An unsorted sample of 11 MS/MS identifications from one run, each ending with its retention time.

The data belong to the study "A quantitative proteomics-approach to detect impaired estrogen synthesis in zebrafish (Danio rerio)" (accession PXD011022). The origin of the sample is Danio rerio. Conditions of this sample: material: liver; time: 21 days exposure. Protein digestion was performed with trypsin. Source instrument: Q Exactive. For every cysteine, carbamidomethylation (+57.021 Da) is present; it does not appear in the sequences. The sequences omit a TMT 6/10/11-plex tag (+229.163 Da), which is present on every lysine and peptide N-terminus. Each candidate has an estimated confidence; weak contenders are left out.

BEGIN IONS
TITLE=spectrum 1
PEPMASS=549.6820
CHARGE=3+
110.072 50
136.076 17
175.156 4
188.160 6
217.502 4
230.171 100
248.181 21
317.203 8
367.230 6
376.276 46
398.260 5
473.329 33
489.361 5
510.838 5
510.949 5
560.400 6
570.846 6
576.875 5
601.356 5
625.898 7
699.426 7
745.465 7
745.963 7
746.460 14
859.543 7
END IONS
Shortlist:
1) SKNPTTAIK [secure, 99%]
Peak identities: 230.171 tag ion; 317.203 b1; 376.276 y1; 489.361 y2; 560.400 y3; 570.846 b7-H2O++; 745.465 y5-NH3; 859.543 y6
Eluted at 8.3 min

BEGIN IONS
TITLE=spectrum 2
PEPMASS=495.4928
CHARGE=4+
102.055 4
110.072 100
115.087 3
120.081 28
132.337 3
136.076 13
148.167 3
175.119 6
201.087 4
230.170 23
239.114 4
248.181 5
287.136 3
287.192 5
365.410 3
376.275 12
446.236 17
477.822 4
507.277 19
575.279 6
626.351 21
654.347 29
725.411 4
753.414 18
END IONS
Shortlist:
1) GYGFVHFETHEAAER [secure, 99%]
Peak identities: 102.055 E immonium; 110.072 H immonium; 120.081 F immonium; 136.076 Y immonium; 175.119 y1; 201.087 int(EA); 230.170 tag ion; 239.114 int(TH); 287.136 y2-NH3; 287.192 b1; 446.236 y4; 507.277 b3; 575.279 y5; 626.351 a4; 654.347 b4; 753.414 b5
Eluted at 27.2 min

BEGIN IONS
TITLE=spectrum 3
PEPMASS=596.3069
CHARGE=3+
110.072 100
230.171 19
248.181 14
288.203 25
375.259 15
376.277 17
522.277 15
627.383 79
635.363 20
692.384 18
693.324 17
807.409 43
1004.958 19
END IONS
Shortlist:
1) EYLGDTHDPIEIR [secure, 99%]
Peak identities: 110.072 H immonium; 230.171 tag ion; 288.203 y2; 522.277 b2; 627.383 y5; 635.363 b3; 692.384 b4; 807.409 b5
Eluted at 33.5 min

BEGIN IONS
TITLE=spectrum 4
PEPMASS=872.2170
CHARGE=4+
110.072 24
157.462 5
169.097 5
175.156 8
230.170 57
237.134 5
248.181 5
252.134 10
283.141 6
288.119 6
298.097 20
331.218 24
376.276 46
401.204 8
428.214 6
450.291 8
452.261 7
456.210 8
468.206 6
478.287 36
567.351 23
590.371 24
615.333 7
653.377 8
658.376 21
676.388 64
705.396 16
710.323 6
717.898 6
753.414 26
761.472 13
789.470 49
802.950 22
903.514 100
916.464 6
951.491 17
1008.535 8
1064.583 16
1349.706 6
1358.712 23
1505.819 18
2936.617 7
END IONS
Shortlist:
1) TFPTINPATGEIICHVAEGDKADVDK [secure, 99%]
Peak identities: 110.072 H immonium; 169.097 int(PA); 230.170 tag ion; 237.134 int(HV); 283.141 int(NPA); 288.119 int(TGE); 298.097 int(CH); 331.218 b1; 376.276 y1; 401.204 int(TGEI); 450.291 a2; 456.210 int(PATGE); 468.206 int(CHVA); 478.287 b2; 567.351 y6++; 590.371 y3; 653.377 y8++; 658.376 b4-H2O; 676.388 b4; 705.396 y4; 717.898 y9++; 753.414 y10++; 761.472 a5; 789.470 b5; 802.950 y11++; 903.514 b6; 951.491 y13++; 1064.583 y15++; 1358.712 b11; 1505.819 y10
Eluted at 75.8 min

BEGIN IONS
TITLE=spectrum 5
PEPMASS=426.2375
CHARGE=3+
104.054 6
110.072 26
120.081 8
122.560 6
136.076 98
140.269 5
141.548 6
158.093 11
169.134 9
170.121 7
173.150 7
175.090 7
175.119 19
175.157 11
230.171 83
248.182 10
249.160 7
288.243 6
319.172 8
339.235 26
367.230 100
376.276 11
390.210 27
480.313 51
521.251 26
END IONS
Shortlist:
1) HIYLMASGR [secure, 99%]
Peak identities: 104.054 M immonium; 110.072 H immonium; 136.076 Y immonium; 158.093 y1-NH3; 175.119 y1; 230.171 tag ion; 319.172 y3; 339.235 a1; 367.230 b1; 390.210 y4; 480.313 b2; 521.251 y5
Eluted at 24.3 min

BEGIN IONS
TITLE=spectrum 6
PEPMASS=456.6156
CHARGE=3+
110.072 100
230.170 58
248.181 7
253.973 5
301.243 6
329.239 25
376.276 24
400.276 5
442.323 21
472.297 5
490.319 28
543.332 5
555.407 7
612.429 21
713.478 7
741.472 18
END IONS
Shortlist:
1) VILGEHNK [secure, 99%]
Peak identities: 110.072 H immonium; 230.170 tag ion; 301.243 a1; 329.239 b1; 376.276 y1; 442.323 b2; 490.319 y2; 555.407 b3; 612.429 b4; 713.478 a5; 741.472 b5
Eluted at 20.2 min

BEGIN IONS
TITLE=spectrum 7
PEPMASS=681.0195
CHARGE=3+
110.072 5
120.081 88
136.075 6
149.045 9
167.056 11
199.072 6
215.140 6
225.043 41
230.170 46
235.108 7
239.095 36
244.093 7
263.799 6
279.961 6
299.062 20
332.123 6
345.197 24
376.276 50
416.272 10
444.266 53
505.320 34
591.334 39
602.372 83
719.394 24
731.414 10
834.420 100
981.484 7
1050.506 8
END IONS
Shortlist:
1) DVFQDFSELEPEK [secure, 99%]
Peak identities: 120.081 F immonium; 230.170 tag ion; 235.108 int(FS); 244.093 int(QD); 345.197 b1; 376.276 y1; 416.272 a2; 444.266 b2; 505.320 y2; 591.334 b3; 602.372 y3; 719.394 b4; 731.414 y4; 834.420 b5; 981.484 b6; 1050.506 b7-H2O
Eluted at 87.6 min

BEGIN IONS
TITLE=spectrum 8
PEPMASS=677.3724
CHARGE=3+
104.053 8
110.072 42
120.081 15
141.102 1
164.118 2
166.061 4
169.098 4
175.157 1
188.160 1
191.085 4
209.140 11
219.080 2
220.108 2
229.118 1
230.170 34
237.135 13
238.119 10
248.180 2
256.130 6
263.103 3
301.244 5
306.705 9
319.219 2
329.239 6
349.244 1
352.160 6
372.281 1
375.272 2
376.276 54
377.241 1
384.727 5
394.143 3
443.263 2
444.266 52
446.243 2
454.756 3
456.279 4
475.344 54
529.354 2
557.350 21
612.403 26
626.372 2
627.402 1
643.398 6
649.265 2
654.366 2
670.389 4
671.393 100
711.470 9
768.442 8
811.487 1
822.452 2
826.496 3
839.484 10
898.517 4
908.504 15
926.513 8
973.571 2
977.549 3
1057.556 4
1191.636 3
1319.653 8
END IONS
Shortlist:
1) VDINPASMFDVHVK [secure, 99%]
Peak identities: 104.053 M immonium; 110.072 H immonium; 120.081 F immonium; 141.102 int(PA-CO); 169.098 int(PA); 191.085 int(SM-CO); 209.140 int(VH-CO); 219.080 int(SM); 229.118 int(DI); 230.170 tag ion; 237.135 int(VH); 238.119 int(PAS-H2O); 256.130 int(PAS); 263.103 int(FD); 301.244 a1; 306.705 y3++; 329.239 b1; 352.160 int(DVH); 376.276 y1; 394.143 int(MFD); 444.266 b2; 475.344 y2; 529.354 a3; 557.350 b3; 612.403 y3; 643.398 a4; 649.265 int(PASMFD); 654.366 b4-NH3; 671.393 b4; 711.470 y4; 768.442 b5; 811.487 a6; 822.452 b6-NH3; 826.496 y5; 839.484 b6; 898.517 a7; 908.504 b7-H2O; 926.513 b7; 973.571 y6; 1057.556 b8; 1191.636 y8; 1319.653 b10
Eluted at 81.0 min

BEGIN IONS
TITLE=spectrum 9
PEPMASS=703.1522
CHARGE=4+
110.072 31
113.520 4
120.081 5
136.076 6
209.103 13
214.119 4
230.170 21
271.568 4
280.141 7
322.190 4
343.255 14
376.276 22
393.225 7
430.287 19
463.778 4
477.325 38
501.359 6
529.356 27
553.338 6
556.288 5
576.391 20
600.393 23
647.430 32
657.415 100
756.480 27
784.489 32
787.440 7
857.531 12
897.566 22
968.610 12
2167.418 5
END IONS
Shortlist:
1) ISVAGVTSANVEYLAHAIHAVTK [secure, 99%]
Peak identities: 110.072 H immonium; 136.076 Y immonium; 209.103 int(AH); 214.119 int(NV); 230.170 tag ion; 280.141 int(AHA); 322.190 int(LAH); 343.255 b1; 376.276 y1; 393.225 int(LAHA); 430.287 b2; 477.325 y2; 501.359 a3; 529.356 b3; 553.338 y8++; 576.391 y3; 600.393 b4; 647.430 y4; 657.415 b5; 756.480 b6; 784.489 y5; 857.531 b7; 897.566 y6; 968.610 y7
Eluted at 117.4 min

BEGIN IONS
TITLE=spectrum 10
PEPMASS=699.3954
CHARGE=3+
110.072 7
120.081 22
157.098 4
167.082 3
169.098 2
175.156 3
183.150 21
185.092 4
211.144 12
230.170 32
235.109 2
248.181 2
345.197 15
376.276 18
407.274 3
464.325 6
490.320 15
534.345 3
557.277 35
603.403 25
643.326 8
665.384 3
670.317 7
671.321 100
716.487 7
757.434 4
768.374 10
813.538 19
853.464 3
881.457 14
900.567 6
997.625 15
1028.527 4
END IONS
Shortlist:
1) DPDNPLFAPSPLLNK [secure, 99%]
Peak identities: 120.081 F immonium; 157.098 int(PS-CO); 167.082 int(PS-H2O); 169.098 int(AP); 183.150 int(PL-CO); 185.092 int(PS); 211.144 int(PL); 230.170 tag ion; 345.197 b1; 376.276 y1; 407.274 y5++; 490.320 y2; 557.277 b3; 603.403 y3; 643.326 a4; 671.321 b4; 716.487 y4; 768.374 b5; 813.538 y5; 853.464 a6; 881.457 b6; 900.567 y6; 997.625 y7; 1028.527 b7
Eluted at 77.8 min

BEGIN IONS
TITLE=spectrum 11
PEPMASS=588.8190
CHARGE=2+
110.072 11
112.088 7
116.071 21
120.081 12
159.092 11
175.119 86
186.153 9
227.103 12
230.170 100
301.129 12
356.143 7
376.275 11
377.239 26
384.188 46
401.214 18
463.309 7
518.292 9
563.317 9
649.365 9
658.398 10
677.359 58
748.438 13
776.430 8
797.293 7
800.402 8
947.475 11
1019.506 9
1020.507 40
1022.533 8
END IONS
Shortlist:
1) FWNVPER [probable, 95%]
Peak identities: 112.088 R-NH3 immonium; 120.081 F immonium; 159.092 W immonium; 175.119 y1; 227.103 int(PE); 230.170 tag ion; 301.129 int(WN); 377.239 b1; 384.188 y3-NH3; 401.214 y3; 563.317 b2; 649.365 a3; 677.359 b3; 748.438 a4; 776.430 b4; 800.402 y6
Eluted at 49.3 min